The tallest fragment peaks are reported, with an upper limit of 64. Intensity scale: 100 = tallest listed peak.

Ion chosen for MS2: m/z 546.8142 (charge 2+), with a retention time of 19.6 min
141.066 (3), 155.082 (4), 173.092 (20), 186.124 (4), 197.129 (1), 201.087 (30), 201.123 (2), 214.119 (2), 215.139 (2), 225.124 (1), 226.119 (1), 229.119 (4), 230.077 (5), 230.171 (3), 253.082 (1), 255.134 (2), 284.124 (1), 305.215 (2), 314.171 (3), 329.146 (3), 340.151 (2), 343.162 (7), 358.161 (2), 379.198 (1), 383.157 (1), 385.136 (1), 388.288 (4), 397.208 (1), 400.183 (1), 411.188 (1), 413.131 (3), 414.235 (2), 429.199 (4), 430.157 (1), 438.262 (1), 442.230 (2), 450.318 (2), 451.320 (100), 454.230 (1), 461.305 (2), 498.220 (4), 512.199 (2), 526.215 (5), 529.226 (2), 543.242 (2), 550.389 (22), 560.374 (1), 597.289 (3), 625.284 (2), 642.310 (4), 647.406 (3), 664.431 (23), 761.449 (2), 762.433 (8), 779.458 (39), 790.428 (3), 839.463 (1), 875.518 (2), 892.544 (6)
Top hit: AEIDNVK(tmtpro)
How sure: almost certain
Not ruled out: none
Modified residues: a TMTpro tag on K7 | Molecular formula: C41[13C]7H82N10[15N]2O16 | Calculated mass: 1091.6147 Da | Mass error: -0.8 ppm | Share of listed intensity explained: 85% | Backbone bonds with an ion: 5 of 6 | Organism: Homo sapiens | Order taken from the database: A1-E2
Assignments: [(451.320, "y1"), (779.458, "y4"), (201.087, "b2"), (664.431, "y3"), (550.389, "y2"), (173.092, "a2"), (762.433, "y4-NH3"), (343.162, "internal IDN"), (892.544, "y5"), (526.215, "b5-NH3"), (230.077, "internal DN"), (229.119, "internal ID"), (642.310, "b6"), (429.199, "b4"), (186.124, "internal NV-CO"), (314.171, "b3"), (647.406, "y3-NH3"), (329.146, "internal DNV"), (543.242, "b5"), (305.215, "cleaved tag"), (358.161, "internal EID"), (761.449, "y4-H2O"), (201.123, "internal ID-CO"), (875.518, "y5-NH3"), (442.230, "internal IDNV"), (625.284, "b6-NH3"), (214.119, "internal NV"), (340.151, "internal EID-H2O"), (438.262, "y5-NH3++"), (411.188, "b4-H2O")]

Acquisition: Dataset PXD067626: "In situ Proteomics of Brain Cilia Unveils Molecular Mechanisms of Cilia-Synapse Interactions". organism=Mus musculus. Sample conditions: extract: streptavidin-enriched biotinylated proteins; fraction: fraction 1. The enzyme used for digestion was trypsin. Fragmentation was done with HCD.